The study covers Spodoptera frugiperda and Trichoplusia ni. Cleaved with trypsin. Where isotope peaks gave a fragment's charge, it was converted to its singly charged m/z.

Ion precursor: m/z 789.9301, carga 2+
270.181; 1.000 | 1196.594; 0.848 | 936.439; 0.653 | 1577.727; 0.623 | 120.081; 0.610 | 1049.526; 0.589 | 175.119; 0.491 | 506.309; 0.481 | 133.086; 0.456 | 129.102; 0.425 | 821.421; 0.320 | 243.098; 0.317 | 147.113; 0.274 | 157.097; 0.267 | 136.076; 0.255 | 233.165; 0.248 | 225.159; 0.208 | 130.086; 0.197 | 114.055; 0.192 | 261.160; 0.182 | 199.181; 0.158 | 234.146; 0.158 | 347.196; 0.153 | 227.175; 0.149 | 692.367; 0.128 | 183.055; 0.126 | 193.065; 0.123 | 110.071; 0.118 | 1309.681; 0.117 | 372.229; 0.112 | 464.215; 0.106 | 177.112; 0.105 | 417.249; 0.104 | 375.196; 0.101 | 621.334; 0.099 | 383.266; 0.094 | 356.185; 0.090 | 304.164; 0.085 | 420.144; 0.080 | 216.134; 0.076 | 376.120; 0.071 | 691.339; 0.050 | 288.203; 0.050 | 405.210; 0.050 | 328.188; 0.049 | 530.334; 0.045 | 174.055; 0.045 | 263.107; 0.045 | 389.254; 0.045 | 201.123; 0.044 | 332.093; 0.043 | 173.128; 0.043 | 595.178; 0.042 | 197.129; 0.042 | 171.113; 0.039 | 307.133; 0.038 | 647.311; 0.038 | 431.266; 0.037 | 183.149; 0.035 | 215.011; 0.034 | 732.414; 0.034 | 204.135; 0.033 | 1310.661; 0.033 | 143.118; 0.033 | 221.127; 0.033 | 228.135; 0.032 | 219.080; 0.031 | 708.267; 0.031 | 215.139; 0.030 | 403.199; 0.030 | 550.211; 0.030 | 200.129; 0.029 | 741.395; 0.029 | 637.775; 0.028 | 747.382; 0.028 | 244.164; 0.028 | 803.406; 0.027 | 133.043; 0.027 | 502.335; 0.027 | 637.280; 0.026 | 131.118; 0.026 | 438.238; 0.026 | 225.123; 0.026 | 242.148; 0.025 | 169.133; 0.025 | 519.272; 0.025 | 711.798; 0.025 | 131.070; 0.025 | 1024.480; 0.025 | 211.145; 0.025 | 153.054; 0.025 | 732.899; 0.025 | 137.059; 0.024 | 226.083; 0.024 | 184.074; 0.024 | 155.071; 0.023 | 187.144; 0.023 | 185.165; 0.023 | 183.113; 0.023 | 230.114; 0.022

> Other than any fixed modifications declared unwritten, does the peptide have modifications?
No, none.

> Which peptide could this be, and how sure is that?
GVLLFIDEADAFLR
Est. probability: 0.99

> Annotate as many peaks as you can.
y1 at 175.12; y2 at 288.20; y4 at 506.31; y5 at 621.33; y6 at 692.37; y7 at 821.42; y8 at 936.44; y9 at 1049.53; y10 at 1196.59; y11 at 1309.68; b2 at 157.10; b3 at 270.18; b4 at 383.27; b5 at 530.33; y7-18 at 803.41; a2 at 129.10; LL-28 internal at 199.18; LL internal at 227.18; LF-28 internal at 233.17; LF internal at 261.16; Imm-F at 120.08

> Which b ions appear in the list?
b2, b3, b4 and b5.